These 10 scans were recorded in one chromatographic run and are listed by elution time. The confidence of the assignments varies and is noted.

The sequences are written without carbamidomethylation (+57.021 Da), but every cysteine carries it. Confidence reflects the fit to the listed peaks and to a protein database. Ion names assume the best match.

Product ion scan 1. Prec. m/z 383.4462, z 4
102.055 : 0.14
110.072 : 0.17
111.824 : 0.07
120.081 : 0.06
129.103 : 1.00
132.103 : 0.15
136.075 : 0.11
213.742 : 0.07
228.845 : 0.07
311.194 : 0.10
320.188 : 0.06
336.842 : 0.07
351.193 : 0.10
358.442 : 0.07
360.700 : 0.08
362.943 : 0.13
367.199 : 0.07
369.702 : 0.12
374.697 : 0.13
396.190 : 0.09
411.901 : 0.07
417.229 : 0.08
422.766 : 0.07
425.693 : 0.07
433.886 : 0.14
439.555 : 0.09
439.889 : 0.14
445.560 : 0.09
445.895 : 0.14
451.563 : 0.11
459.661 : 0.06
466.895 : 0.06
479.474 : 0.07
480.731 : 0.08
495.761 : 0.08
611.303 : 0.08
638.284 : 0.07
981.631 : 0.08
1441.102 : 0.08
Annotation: none made
Proposed peptide: unassigned

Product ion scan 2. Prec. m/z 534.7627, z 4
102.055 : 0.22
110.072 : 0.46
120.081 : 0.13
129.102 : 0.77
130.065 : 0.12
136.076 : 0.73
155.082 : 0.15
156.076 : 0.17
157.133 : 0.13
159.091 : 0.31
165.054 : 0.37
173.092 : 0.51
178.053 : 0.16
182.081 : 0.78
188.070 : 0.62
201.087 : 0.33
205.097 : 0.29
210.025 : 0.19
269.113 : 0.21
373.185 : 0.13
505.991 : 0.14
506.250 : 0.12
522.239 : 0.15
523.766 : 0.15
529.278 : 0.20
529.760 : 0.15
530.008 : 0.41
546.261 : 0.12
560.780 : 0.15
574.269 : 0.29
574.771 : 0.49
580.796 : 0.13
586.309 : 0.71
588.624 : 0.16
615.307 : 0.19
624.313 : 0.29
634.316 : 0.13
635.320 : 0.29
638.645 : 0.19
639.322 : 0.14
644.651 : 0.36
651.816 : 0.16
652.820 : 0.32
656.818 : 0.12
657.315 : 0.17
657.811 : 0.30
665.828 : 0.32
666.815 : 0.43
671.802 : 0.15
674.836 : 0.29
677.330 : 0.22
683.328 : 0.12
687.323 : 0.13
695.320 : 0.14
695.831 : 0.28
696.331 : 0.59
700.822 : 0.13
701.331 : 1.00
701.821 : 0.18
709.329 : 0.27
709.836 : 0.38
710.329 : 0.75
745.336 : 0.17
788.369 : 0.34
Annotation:
205.10  y1+
373.19  y3+
586.31  y5+
701.33  y6+
788.37  y7+
201.09  b2+
580.80  b10++
624.31  b11++
674.84  b12++
588.62  b16+++
644.65  b18+++
683.33  y6-H2O+
615.31  b11-H2O++
665.83  b12-H2O++
709.84  b13-NH3++
173.09  a2+
102.06  immonium E
159.09  immonium W
Proposed peptide: AETEKKTRTDSTSDGRPAW
Estimated probability: 90%
Chemical formula: C88H142N28O34 | Error: -1.2 ppm | Explained intensity: 32%

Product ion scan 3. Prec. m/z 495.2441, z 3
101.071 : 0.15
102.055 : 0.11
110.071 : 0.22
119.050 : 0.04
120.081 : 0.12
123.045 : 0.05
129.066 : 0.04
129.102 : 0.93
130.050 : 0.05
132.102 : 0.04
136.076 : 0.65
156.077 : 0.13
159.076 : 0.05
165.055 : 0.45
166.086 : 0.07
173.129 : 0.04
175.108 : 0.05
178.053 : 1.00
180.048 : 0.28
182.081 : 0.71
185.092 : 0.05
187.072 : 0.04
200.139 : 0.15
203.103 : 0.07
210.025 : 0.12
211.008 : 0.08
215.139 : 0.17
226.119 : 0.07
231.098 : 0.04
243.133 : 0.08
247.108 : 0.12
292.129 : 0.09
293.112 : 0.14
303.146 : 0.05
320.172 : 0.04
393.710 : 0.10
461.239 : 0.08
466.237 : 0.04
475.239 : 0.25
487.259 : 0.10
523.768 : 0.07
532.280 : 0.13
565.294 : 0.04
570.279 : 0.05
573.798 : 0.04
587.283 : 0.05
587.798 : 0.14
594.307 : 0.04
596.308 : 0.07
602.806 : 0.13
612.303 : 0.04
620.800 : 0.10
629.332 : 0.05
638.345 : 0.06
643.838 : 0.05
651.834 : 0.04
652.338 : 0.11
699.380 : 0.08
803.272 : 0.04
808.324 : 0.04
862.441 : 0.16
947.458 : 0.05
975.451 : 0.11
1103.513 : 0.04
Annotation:
182.08  y1+
200.14  b2+
393.71  b7++
475.24  b8++
523.77  b9++
587.80  b10++
651.83  b11++
292.13  y2-H2O+
293.11  y2-NH3+
612.30  b6-H2O+
466.24  b8-H2O++
101.07  immonium Q
102.06  immonium E
136.08  immonium Y
Proposed peptide: AKAEETRYPQQY
Estimated probability: 98%
Chemical formula: C65H98N18O22 | Error: +0.1 ppm | Explained intensity: 30%

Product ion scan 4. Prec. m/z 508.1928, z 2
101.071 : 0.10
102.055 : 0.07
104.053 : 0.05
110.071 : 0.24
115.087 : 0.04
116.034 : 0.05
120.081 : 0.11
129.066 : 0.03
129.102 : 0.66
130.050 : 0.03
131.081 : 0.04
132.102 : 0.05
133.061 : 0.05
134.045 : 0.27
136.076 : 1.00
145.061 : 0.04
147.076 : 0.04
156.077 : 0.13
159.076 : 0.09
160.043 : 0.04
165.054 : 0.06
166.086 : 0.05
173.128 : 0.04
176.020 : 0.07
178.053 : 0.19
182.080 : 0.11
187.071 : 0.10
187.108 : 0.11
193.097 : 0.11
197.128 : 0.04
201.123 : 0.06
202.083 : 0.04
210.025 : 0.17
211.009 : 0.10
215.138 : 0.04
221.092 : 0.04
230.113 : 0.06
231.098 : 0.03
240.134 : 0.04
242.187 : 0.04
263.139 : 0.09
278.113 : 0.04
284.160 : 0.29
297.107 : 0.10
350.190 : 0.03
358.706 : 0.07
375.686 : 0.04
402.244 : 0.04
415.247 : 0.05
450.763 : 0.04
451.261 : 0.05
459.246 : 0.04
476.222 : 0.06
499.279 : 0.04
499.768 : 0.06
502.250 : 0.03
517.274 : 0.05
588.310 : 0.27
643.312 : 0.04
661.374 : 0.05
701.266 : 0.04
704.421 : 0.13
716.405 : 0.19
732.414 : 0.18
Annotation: none made
Proposed peptide: none found

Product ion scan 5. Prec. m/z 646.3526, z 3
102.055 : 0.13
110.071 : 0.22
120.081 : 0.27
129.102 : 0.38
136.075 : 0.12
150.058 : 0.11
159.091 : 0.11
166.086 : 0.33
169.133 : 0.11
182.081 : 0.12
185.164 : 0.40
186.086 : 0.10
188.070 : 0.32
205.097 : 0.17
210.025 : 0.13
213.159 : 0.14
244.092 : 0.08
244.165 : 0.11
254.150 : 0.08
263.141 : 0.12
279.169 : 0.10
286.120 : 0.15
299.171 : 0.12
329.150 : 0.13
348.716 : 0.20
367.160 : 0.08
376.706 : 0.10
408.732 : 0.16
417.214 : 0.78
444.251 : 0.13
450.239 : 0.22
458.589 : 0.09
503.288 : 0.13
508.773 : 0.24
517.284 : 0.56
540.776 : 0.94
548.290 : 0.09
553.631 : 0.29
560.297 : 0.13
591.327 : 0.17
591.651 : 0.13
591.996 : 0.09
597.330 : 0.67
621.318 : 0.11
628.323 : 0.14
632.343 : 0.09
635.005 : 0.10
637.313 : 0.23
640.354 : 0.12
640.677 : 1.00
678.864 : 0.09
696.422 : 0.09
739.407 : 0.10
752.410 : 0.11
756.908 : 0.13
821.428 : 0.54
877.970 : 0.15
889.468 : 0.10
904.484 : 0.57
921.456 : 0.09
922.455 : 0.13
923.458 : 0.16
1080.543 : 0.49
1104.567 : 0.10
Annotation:
166.09  y1+
279.17  y2+
904.48  y8+
1104.57  y10+
621.32  y11++
696.42  b6+
348.72  b6++
517.28  b9++
889.47  y15-NH3++
408.73  b7-NH3++
444.25  b8-NH3++
508.77  b9-NH3++
678.86  b12-NH3++
756.91  b14-NH3++
821.43  b15-NH3++
877.97  b16-NH3++
640.35  prec-H2O+++
640.68  prec-NH3+++
102.06  immonium E
110.07  immonium H
120.08  immonium F
Proposed peptide: AALRQRHAEPSRVGELF
Estimated probability: 90%
Chemical formula: C84H137N29O24 | Error: -1.6 ppm | Explained intensity: 38%

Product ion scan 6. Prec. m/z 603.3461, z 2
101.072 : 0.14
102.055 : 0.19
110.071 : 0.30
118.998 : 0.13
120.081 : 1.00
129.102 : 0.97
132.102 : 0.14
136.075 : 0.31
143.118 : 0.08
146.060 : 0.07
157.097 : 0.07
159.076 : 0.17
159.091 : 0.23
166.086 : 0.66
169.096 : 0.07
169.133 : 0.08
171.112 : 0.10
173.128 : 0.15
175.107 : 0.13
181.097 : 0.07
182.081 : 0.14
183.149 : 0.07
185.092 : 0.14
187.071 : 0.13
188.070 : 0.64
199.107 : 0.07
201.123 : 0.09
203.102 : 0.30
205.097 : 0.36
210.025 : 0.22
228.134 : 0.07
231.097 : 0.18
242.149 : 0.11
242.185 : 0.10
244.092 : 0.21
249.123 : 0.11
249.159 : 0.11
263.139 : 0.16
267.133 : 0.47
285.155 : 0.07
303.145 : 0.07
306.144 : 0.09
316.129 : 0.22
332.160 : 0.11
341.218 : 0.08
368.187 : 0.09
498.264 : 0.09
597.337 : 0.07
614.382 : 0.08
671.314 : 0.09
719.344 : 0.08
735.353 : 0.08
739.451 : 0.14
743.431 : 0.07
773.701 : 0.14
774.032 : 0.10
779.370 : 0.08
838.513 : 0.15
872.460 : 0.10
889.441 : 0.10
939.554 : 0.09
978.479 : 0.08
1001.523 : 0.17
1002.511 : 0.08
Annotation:
166.09  y1+
267.13  y2+
242.19  b2+
739.45  b7+
838.51  b8+
939.55  b9+
249.12  y2-H2O+
285.16  int NAV
101.07  immonium Q
120.08  immonium F
Proposed peptide: LKALQNAVTTF
Estimated probability: 90%
Chemical formula: C55H92N14O16 | Error: -3.3 ppm | Explained intensity: 26%

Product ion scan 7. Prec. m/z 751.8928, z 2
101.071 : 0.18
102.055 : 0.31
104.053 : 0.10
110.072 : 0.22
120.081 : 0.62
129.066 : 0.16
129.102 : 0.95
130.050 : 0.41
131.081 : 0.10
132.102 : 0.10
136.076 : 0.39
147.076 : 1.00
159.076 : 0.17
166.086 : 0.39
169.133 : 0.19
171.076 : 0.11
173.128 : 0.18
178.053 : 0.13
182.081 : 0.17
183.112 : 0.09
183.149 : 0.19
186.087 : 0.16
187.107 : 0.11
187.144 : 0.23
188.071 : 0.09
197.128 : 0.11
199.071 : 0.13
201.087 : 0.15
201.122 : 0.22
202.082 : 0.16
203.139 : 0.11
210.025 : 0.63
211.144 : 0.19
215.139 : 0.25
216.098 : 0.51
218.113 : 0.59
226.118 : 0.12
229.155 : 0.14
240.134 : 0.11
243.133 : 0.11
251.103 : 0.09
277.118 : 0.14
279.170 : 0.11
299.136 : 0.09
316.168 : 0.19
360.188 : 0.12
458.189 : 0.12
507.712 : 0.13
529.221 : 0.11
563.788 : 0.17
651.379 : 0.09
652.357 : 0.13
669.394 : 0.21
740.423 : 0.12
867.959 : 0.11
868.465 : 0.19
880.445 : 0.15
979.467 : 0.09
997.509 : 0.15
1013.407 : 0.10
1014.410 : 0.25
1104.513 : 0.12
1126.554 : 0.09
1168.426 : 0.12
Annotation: none made
Proposed peptide: no reliable match

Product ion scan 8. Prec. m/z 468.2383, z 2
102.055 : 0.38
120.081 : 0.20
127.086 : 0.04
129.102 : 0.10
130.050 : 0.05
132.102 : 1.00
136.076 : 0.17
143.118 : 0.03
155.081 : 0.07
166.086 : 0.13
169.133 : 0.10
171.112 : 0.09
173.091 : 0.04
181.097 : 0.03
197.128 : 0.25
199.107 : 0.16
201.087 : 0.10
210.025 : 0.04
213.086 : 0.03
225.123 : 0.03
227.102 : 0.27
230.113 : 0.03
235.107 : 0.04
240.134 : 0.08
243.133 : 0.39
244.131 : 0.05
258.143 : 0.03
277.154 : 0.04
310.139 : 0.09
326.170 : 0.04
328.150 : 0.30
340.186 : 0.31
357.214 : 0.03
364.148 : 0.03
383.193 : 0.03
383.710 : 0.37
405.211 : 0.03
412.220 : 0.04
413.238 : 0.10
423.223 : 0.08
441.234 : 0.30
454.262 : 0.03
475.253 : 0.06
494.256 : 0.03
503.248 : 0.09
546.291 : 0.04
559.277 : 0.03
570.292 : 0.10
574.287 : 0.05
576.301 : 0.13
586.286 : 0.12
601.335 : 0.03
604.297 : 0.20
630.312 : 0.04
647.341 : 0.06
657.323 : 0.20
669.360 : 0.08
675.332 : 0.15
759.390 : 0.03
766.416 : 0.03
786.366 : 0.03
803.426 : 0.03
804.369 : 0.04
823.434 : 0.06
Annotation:
132.10  y1+
199.11  b2+
328.15  b3+
441.23  b4+
604.30  b5+
675.33  b6+
804.37  b7+
243.13  y2-H2O+
181.10  b2-H2O+
310.14  b3-H2O+
423.22  b4-H2O+
586.29  b5-H2O+
657.32  b6-H2O+
786.37  b7-H2O+
171.11  a2+
413.24  a4+
576.30  a5+
647.34  a6+
173.09  int AE-CO
201.09  int AE
227.10  int PE
235.11  int YA
277.15  int LY
340.19  int PEL
364.15  int YAE
503.25  int PELY
574.29  int PELYA
102.06  immonium E
136.08  immonium Y
Proposed peptide: TPELYAEL
Estimated probability: 98%
Chemical formula: C43H66N8O15 | Error: -2.9 ppm | Explained intensity: 68%

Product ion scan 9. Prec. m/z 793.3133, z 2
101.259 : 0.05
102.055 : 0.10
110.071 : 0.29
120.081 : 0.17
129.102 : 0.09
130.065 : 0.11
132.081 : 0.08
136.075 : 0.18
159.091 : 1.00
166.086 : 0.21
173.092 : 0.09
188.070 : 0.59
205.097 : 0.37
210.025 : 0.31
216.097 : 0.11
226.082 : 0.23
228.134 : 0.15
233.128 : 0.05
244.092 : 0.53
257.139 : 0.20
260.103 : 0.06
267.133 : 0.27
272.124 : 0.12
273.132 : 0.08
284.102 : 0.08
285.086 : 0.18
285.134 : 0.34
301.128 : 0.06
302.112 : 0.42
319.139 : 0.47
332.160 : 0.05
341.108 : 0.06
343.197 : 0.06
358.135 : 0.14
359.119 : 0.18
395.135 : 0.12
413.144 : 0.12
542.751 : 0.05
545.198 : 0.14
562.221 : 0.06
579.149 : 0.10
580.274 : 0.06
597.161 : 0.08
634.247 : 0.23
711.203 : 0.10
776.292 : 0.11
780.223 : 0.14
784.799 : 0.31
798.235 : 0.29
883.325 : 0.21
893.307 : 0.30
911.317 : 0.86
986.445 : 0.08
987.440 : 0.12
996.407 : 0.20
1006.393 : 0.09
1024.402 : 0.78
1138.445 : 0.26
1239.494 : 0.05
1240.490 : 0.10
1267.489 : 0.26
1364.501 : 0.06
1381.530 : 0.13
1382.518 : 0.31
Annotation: none made
Proposed peptide: unassigned

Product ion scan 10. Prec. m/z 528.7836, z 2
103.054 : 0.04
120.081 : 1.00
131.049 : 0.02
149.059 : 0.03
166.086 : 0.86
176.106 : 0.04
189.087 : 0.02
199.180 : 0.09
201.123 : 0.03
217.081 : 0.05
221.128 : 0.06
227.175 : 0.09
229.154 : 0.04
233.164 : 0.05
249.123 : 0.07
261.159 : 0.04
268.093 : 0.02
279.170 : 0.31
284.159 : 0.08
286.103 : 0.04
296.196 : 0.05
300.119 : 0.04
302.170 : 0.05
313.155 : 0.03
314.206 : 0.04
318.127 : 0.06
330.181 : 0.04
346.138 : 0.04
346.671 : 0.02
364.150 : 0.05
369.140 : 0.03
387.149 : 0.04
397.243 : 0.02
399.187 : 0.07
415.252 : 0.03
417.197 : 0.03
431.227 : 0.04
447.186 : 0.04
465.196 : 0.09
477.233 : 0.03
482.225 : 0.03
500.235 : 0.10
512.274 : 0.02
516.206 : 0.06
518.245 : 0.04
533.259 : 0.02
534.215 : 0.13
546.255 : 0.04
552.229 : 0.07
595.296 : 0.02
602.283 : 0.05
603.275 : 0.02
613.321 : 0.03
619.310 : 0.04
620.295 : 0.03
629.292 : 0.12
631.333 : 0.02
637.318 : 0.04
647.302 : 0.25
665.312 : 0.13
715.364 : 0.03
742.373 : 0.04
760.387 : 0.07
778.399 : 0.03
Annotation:
166.09  y1+
279.17  y2+
249.12  b2+
364.15  b3+
465.20  b4+
552.23  b5+
665.31  b6+
778.40  b7+
261.16  y2-H2O+
346.14  b3-H2O+
447.19  b4-H2O+
534.22  b5-H2O+
647.30  b6-H2O+
760.39  b7-H2O+
221.13  a2+
637.32  a6+
189.09  int TS
199.18  int II-CO
201.12  int SI
217.08  int TD
227.18  int II
284.16  int TSI-H2O
296.20  int SII-H2O
300.12  int TDT-H2O
302.17  int TSI
314.21  int SII
318.13  int TDT
415.25  int TSII
417.20  int DTSI
120.08  immonium F
Proposed peptide: FTDTSIILF
Estimated probability: 99%
Chemical formula: C51H77N9O15 | Error: -1.2 ppm | Explained intensity: 75%

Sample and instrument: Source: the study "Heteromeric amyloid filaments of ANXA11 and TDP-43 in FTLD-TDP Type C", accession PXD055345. Species of origin: Homo sapiens. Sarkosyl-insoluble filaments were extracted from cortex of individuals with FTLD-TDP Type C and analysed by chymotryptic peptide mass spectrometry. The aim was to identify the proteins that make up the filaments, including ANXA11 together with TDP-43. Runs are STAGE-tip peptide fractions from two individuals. The sample: material: prefrontal cortex, sarkosyl-insoluble filament extract; clinical group: FTLD-TDP type C; extract: sarkosyl-insoluble, chymotrypsin digest; fraction: 1. Proteolytic enzyme: chymotrypsin. Fragmentation: HCD; instrument: Q Exactive Plus.